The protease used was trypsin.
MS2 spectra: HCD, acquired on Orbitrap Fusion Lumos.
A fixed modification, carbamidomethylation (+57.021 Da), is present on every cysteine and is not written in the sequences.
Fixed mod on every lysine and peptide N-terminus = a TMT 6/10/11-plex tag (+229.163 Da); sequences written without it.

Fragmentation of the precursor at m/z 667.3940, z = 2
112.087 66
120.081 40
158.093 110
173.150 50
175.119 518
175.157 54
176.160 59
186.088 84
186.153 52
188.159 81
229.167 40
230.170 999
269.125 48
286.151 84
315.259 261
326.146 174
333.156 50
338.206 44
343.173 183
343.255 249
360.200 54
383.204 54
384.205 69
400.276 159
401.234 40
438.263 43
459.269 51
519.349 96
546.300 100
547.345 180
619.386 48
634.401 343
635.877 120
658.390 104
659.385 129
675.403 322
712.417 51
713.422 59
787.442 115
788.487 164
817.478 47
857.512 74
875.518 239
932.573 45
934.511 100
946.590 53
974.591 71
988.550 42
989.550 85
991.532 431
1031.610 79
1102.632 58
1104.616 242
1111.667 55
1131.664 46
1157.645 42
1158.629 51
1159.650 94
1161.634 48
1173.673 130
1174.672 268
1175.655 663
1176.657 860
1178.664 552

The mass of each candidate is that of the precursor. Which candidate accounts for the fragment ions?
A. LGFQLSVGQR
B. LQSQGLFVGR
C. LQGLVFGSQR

A, peptide LGFQLSVGQR.

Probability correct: 99%
Fragment annotation: [(112.087, "Imm-R-NH3"), (120.081, "Imm-F"), (158.093, "y(1)-NH3"), (175.119, "y(1)"), (186.088, "int. GQ"), (230.170, "cleaved tag"), (286.151, "y(2)-NH3"), (315.259, "a(1)"), (333.156, "int. GFQ"), (343.173, "y(3)-NH3"), (343.255, "b(1)"), (360.200, "y(3)"), (400.276, "b(2)"), (459.269, "y(4)"), (519.349, "a(3)"), (546.300, "y(5)"), (547.345, "b(3)"), (658.390, "p-H2O++"), (659.385, "y(6)"), (675.403, "b(4)"), (787.442, "y(7)"), (788.487, "b(5)"), (857.512, "b(6)-H2O"), (875.518, "b(6)"), (934.511, "y(8)"), (946.590, "a(7)"), (974.591, "b(7)"), (991.532, "y(9)"), (1031.610, "b(8)")]